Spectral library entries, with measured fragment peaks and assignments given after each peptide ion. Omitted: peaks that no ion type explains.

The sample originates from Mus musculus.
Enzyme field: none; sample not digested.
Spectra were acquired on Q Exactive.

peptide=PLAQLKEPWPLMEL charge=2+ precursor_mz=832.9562
* 104.05(14) <imm(M)>
* 159.09(12) <imm(W)>
* 183.15(100) <a2>
* 211.14(99) <b2>
* 233.09(17) <ME-CO internal>
* 243.13(43) <y2-H2O>
* 256.14(18) <PW-CO internal>
* 261.09(56) <ME internal>
* 261.14(10) <y2>
* 282.18(33) <b3>
* 284.14(33) <PW internal>
* 313.19(11) <LAQ internal>
* 342.18(19) <PLM internal>
* 374.17(8) <y3-H2O>
* 392.18(19) <y3>
* 410.24(46) <b4>
* 471.23(32) <PLME internal>
* 495.33(15) <a5>
* 523.32(31) <b5>
* 541.28(8) <KEPW internal>
* 602.32(73) <y5>
* 651.42(15) <b6>
* 754.35(8) <PWPLME internal>
* 762.45(25) <b7-H2O>
* 780.46(33) <b7>
* 788.40(10) <y6>
* 877.51(12) <b8>
* 885.45(13) <y7>
* 1035.59(20) <a9>
* 1045.58(8) <b9-H2O>
* 1046.56(8) <b9-NH3>
* 1063.59(80) <b9>
* 1142.59(14) <y9>
* 1160.64(33) <b10>
* 1245.73(35) <a11>
* 1255.68(10) <y10>
* 1273.73(52) <b11>
* 1376.77(22) <a12>
* 1404.76(25) <b12>
* 1454.77(12) <y12>
* 1533.81(16) <b13>
* 1664.90(14) <parent>
Chance of being right: 0.99

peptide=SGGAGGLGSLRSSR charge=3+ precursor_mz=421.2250
* 129.07(5) <GA internal>
* 143.12(5) <GL-CO internal>
* 145.06(14) <b2>
* 171.11(3) <GL internal>
* 173.13(10) <SL-CO internal>
* 175.12(8) <y1>
* 183.11(4) <SL-H2O internal>
* 201.12(19) <SL internal>
* 202.08(16) <b3>
* 228.13(3) <GGL internal>
* 315.17(4) <GLGS internal>
* 745.39(10) <y7-NH3>
* 762.42(8) <y7>
* 875.50(5) <y8>
* 932.52(20) <y9>
* 971.54(5) <y10-H2O>
* 989.54(100) <y10>
* 1060.58(26) <y11>
* 1117.60(57) <y12>
* 1174.62(31) <y13>
Chance of being right: 0.99

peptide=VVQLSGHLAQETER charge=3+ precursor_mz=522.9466
* 102.06(26) <imm(E)>
* 110.07(61) <imm(H)>
* 171.15(100) <a2>
* 175.12(47) <y1>
* 199.14(31) <b2>
* 662.31(32) <y5>
* 688.34(25) <b13-NH3²⁺>
* 733.35(92) <y6>
* 846.43(63) <y7>
* 1040.51(26) <y9>
* 1127.54(86) <y10>
* 1240.62(65) <y11>
* 1368.68(26) <y12>
Chance of being right: 0.99